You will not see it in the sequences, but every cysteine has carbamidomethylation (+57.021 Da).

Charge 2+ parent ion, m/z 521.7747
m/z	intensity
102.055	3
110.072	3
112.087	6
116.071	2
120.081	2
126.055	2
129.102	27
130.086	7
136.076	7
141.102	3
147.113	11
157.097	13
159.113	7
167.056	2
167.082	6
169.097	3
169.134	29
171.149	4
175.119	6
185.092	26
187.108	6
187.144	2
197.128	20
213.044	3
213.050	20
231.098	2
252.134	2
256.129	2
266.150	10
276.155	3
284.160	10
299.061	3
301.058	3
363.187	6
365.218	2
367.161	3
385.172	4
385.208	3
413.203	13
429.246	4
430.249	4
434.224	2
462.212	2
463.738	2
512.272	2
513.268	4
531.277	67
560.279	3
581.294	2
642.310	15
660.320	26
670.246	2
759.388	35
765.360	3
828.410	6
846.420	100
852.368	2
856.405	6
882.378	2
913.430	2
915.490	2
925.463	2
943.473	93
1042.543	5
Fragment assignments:
mz,ion
102.055,E immonium
129.102,y1-H2O
130.086,y1-NH3
141.102,int(PA-CO)
147.113,y1
157.097,int(PS-CO)
159.113,int(SV-CO)
167.082,int(PS-H2O)
169.097,int(PA)
169.134,a2
185.092,int(PS)
187.108,int(SV)
197.128,b2
256.129,int(PAS)
266.150,b3-H2O
276.155,y2
284.160,b3
363.187,y3
365.218,b4-H2O
385.172,int(EPAS)
413.203,int(PSVE)
434.224,y4
512.272,b5
531.277,y5
581.294,int(PSVEPA)
642.310,y6-H2O
660.320,y6
759.388,y7
828.410,y8-H2O
846.420,y8
925.463,y9-H2O
943.473,y9
1042.543,precursor
Candidates:
  VPSVEPASEK | very strong
Modifications: none; Elemental formula: C45H75N11O17; Calculated mass: 1041.5342 Da; Mass error: +0.6 ppm; Cleavages seen: 9 of 9; Order not fixed by the main ion series: none

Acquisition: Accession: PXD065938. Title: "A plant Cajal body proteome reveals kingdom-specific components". Organism(s): Nicotiana benthamiana. Digestion: trypsin. The software merged each recognised isotope cluster into one peak at charge 1.